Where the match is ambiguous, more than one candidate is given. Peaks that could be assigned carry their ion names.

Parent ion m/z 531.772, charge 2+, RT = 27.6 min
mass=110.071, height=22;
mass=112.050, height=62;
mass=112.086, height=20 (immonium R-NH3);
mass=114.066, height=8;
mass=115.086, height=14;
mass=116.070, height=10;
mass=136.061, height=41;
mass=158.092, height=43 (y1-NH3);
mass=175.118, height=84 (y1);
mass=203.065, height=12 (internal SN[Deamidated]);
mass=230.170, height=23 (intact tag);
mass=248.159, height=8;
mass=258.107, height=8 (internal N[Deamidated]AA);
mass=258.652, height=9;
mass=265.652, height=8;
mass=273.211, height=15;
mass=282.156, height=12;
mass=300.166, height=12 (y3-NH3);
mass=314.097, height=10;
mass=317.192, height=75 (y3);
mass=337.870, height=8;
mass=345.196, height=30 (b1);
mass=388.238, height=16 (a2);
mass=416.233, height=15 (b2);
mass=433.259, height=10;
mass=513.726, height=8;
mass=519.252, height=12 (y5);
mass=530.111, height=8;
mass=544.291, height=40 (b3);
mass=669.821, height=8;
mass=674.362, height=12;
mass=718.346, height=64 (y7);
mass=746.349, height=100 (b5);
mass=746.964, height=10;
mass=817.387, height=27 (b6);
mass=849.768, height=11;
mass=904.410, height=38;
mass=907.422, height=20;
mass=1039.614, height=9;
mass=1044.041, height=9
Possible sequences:
#1 [TMT6plex]-DAQSN[Deamidated]AAR (99%)
Mods: a TMT 6/10/11-plex tag on the N-terminus and deamidation on N5
Formula: C39[13C]4H72N13[15N]O17
Calculated monoisotopic mass: 1061.5304 Da
Intensity explained: 61%
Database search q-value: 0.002
Organism: Homo sapiens
Observed mass: 1061.529 Da
Residues the ladder does not order: S4-N5

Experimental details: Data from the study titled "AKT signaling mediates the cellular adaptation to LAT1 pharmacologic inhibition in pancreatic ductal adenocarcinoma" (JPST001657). In terms of species, the sample is from Homo sapiens. The sample: strain: MIA PaCa-2; material: cells. Cleavage enzyme: trypsin. Measurements were performed with Q Exactive as the instrument.